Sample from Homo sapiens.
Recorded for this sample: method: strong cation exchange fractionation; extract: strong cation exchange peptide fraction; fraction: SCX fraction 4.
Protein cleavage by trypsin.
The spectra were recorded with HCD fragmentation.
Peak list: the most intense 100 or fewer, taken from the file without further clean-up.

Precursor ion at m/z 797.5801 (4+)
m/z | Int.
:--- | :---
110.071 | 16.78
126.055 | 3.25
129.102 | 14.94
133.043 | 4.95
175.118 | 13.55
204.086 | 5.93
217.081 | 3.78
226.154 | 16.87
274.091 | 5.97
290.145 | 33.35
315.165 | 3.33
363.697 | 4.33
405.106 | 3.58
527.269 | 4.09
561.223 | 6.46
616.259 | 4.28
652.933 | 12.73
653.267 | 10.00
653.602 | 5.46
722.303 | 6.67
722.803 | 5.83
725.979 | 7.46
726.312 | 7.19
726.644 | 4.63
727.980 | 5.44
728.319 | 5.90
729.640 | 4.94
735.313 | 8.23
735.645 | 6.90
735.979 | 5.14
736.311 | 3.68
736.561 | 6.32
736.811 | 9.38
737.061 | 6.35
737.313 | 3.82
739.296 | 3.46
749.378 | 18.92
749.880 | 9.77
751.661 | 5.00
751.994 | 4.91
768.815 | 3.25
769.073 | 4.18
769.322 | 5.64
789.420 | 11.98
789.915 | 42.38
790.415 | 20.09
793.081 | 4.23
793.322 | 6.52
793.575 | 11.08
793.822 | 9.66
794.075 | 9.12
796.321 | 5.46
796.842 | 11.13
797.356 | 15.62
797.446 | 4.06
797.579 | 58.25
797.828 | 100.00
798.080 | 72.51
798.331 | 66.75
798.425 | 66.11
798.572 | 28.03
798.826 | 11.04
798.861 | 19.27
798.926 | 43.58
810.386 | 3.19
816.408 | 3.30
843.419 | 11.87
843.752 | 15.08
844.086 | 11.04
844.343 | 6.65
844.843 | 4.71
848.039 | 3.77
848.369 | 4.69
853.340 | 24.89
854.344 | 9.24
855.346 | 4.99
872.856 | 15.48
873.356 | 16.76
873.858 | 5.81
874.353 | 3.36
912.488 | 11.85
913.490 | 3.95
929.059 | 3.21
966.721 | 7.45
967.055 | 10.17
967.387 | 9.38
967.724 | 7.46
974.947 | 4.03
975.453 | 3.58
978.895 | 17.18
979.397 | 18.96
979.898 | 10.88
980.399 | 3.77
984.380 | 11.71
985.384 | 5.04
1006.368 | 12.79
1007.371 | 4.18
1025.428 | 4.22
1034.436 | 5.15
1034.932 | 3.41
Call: N(deam)EC(cam)NQC(cam)KAPKPDGPGGGPGGSHMGGNYGDDR [confident, 98%]
Calculated monoisotopic mass: 3186.2938 Da | Matched intensity: 64% | Protein match: RNA-binding protein FUS (FUS, P35637) | Location: 442-472 | Species: Homo sapiens
Annotation: 110.071 immonium H | 133.043 immonium C(cam) | 175.118 y1 | 217.081 a2 | 226.154 int PK | 290.145 y2 | 405.106 b3 | 561.223 y10²⁺ | 616.259 b10²⁺ | 652.933 y21³⁺ | 653.267 y21³⁺ isotope | 653.602 y21³⁺ 2nd isotope | 722.303 b12²⁺ | 722.803 b12²⁺ isotope | 727.980 y23³⁺ | 728.319 y23³⁺ isotope | 735.313 b22³⁺ | 735.645 b22³⁺ isotope | 735.979 b22³⁺ 2nd isotope | 736.311 b22³⁺ 3rd isotope | 736.561 y29⁴⁺ | 736.811 y29⁴⁺ isotope | 737.061 y29⁴⁺ 2nd isotope | 737.313 y29⁴⁺ 3rd isotope | 739.296 y6 | 751.661 y24³⁺ | 751.994 y24³⁺ isotope | 768.815 y30⁴⁺ | 769.073 y30⁴⁺ isotope | 769.322 y30⁴⁺ 2nd isotope | 793.081 precursor-H2O⁴⁺ | 793.322 precursor-NH3⁴⁺ | 793.575 precursor-NH3⁴⁺ isotope | 793.822 precursor-NH3⁴⁺ 2nd isotope | 794.075 precursor-NH3⁴⁺ 3rd isotope | 797.579 precursor⁴⁺ | 797.828 precursor⁴⁺ isotope | 798.080 precursor⁴⁺ 2nd isotope | 798.331 precursor⁴⁺ 3rd isotope | 844.343 y18²⁺ | 844.843 y18²⁺ isotope | 853.340 y8 | 854.344 y8 isotope | 855.346 y8 2nd isotope | 872.856 y19²⁺ | 873.356 y19²⁺ isotope | 873.858 y19²⁺ 2nd isotope | 874.353 y19²⁺ 3rd isotope | 966.721 b29³⁺ | 967.055 b29³⁺ isotope | 967.387 b29³⁺ 2nd isotope | 967.724 b29³⁺ 3rd isotope | 978.895 y21²⁺ | 979.397 y21²⁺ isotope | 979.898 y21²⁺ 2nd isotope | 980.399 y21²⁺ 3rd isotope | 984.380 y9 | 985.384 y9 isotope | 1006.368 b8 | 1007.371 b8 isotope | 1025.428 b21-NH3²⁺ | 1034.436 y22-NH3²⁺ | 1034.932 y22-NH3²⁺ isotope